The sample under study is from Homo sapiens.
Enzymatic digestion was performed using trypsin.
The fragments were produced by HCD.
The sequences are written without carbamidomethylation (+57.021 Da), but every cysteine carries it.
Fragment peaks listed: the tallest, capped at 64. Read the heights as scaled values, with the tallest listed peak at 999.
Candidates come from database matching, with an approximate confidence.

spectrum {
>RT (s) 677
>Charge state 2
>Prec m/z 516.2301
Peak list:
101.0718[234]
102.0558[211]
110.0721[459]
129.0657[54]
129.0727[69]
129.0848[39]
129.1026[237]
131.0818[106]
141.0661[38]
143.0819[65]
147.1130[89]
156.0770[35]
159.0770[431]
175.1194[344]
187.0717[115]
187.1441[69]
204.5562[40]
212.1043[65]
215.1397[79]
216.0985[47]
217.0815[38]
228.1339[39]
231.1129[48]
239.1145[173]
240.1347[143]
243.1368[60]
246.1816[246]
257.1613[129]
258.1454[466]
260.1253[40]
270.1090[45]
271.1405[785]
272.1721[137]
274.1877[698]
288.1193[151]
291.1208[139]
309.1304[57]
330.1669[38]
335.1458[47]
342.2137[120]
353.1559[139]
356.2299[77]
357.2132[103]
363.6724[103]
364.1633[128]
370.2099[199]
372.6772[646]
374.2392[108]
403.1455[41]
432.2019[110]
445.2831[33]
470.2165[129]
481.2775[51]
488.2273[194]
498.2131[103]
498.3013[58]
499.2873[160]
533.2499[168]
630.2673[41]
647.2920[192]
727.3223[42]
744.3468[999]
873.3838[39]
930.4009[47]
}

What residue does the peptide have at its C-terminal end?
Arginine, symbol R.

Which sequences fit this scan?
TGEPNTCPR (confidence 90%)

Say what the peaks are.
y6 744.35 | y6^2 372.68 | b2 159.08 | y1 175.12 | E immonium 102.06 | y5 647.29 | y4 533.25 | b3 288.12 | y2 272.17 | y6-NH3^2 364.16 | y3 432.20 | a2 131.08 | y6-H2O^2 363.67 | y8 930.40 | b3-H2O 270.11 | y6-NH3 727.32 | y5-NH3 630.27 | a3 260.13 | y7 873.38 | b2-H2O 141.07

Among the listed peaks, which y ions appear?
y1, y2, y3, y4, y5, y6, y7 and y8.

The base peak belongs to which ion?
The peak at m/z 744.3468 is y6: the last 6 residues (PNTCPR), charge 1+.